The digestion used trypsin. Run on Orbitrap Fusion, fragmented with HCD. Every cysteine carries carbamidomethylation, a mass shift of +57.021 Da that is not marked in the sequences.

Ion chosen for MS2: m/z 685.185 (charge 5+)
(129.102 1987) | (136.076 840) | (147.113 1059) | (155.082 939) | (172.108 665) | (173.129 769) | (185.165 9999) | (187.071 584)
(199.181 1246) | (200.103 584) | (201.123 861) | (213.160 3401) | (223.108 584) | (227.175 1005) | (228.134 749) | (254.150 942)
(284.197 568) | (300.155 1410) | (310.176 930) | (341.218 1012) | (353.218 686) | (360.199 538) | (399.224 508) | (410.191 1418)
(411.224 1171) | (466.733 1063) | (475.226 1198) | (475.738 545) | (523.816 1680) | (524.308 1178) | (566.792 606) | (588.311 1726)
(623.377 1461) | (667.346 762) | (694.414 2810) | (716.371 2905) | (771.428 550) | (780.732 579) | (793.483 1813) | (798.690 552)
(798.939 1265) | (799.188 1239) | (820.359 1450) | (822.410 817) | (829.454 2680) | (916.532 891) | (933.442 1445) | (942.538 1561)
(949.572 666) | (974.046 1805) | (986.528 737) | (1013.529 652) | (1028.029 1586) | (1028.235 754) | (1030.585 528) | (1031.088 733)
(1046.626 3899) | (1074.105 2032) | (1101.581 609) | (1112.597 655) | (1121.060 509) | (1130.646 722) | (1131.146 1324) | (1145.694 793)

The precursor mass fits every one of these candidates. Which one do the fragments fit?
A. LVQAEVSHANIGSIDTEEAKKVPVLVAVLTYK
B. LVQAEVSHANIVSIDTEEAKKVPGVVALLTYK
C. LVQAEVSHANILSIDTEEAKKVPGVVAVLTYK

Candidate C: LVQAEVSHANILSIDTEEAKKVPGVVAVLTYK.

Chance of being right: 99%
Marked peaks:
| m/z | ion |
|---|---|
| 185.165 | a(2) |
| 1046.626 | y(10) |
| 213.160 | b(2) |
| 694.414 | y(6) |
| 1074.105 | y(20)(2+) |
| 129.102 | y(1)-18 |
| 793.483 | y(7) |
| 974.046 | y(18)(2+) |
| 523.816 | y(10)(2+) |
| 623.377 | y(5) |
| 300.155 | int. AEV |
| 1131.146 | y(21)(2+) M+1 |
| 199.181 | int. IL-28 |
| 524.308 | y(4) |
| 411.224 | y(3) |
| 147.113 | y(1) |
| 341.218 | b(3) |
| 227.175 | int. IL |
| 254.150 | int. VPG |
| 155.082 | int. PG |
| 310.176 | y(2) |
| 916.532 | y(17)(2+) |
| 201.123 | int. LS |
| 136.076 | immonium Y |
| 1145.694 | y(11) |
| 173.129 | int. LS-28 |
| 228.134 | int. VQ |
| 1031.088 | y(19)(2+) M+1 |
| 1130.646 | y(21)(2+) |
| 353.218 | int. VPGV |
| 949.572 | y(9) |
| 172.108 | int. QA-28 |
| 200.103 | int. QA |
| 284.197 | int. AVL |
| 1030.585 | y(19)(2+) |